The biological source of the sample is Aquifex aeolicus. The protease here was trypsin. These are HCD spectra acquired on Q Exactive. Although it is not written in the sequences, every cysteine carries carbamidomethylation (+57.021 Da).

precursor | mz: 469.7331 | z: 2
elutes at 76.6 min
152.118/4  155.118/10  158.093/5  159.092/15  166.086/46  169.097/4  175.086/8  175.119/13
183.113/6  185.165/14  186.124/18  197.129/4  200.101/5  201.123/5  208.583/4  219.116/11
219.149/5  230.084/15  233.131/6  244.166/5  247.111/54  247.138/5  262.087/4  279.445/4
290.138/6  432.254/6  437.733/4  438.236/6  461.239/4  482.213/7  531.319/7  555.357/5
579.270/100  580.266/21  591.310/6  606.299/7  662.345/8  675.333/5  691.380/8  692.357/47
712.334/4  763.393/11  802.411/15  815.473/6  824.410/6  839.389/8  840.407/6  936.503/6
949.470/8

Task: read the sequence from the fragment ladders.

Precursor at m/z 469.7331 and 2+, hence neutral mass 937.452 Da.

The y ladder begins at 19.018 (water plus a proton) and is read from the C-terminus:
y1 175.119: +156.101 = R
y3 482.213: +307.094 = a gap that fits C(+57.02) + F (order open)
y4 579.270: +97.057 = P
y5 692.357: +113.087 = L/I
y6 839.389: +147.032 = M(+15.99)
The whole peptide (MH+) lies 99.07 above the last y ion, matching V

Together the steps give VM[Oxidation]LP[307.094]R, with each open stretch written as its mass. Mass does not tell L from I, so L stands for either.

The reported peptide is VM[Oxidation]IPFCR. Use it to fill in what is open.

307.094 = FC[Carbamidomethyl] (calculated 307.099)
Total: 937.451 Da calculated, 937.452 Da from the precursor.

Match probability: 99%
Peak assignments:
m/z 158.093: y1-NH3
m/z 175.119: y1
m/z 183.113: b2-CH4SO
m/z 219.116: a2
m/z 247.111: b2
m/z 290.138: y4²⁺
m/z 437.733: precursor-CH4SO²⁺
m/z 482.213: y3
m/z 579.270: y4
m/z 675.333: y5-NH3
m/z 692.357: y5
m/z 839.389: y6